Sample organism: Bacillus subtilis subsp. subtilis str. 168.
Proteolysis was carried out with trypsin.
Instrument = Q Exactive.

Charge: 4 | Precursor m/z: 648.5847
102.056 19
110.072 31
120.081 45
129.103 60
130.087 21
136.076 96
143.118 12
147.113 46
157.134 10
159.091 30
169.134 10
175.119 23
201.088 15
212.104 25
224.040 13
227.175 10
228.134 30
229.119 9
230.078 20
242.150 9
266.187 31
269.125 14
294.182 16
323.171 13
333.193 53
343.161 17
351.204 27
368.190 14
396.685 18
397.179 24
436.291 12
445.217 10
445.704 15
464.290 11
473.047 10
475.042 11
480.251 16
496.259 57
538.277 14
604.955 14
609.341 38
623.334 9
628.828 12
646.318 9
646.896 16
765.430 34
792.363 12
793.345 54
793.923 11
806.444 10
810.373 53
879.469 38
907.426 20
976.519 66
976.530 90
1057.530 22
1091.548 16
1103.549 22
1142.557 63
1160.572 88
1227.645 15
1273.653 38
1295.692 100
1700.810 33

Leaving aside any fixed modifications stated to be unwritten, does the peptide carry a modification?
Yes. Reportable: oxidation on M6.

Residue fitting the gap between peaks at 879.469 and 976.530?
Observed 97.061, residue mass 97.053, matched to proline (P).

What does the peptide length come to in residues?
22 residues in total.

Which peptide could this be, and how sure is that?
- QHFHIM[Oxidation]PPVGLLNDPNGVIYWK: 98%

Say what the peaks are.
y1 (147.11); y2 (333.19); y3 (496.26); y4 (609.34); y6 (765.43); y7 (879.47); y8 (976.53); y9 (1091.55); b6 (810.37); b7 (907.43); b9 (1103.55); b10 (1160.57); b11 (1273.65); y1-H2O (129.10); y1-NH3 (130.09); y8-NH3++ (480.25); b5-NH3 (646.32); b5-H2O++ (323.17); b6-H2O (792.36); b6-NH3 (793.35); b6-H2O++ (396.69); b6-NH3++ (397.18); b7-NH3++ (445.70); b10-H2O (1142.56); int. PN (212.10); int. LL (227.18); int. LN (228.13); int. ND (230.08); int. PNG (269.13); int. PPV (294.18); int. LND (343.16); int. PPVG (351.20); int. PNGV (368.19); int. PPVGL (464.29); imm(H) (110.07); imm(F) (120.08); imm(Y) (136.08); imm(W) (159.09)

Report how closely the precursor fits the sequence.
Calc. m/z 648.5861, error -2.2 ppm.

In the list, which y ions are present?
y1, y2, y3, y4, y6, y7, y8 and y9.

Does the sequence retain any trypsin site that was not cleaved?
Missed cleavages: none.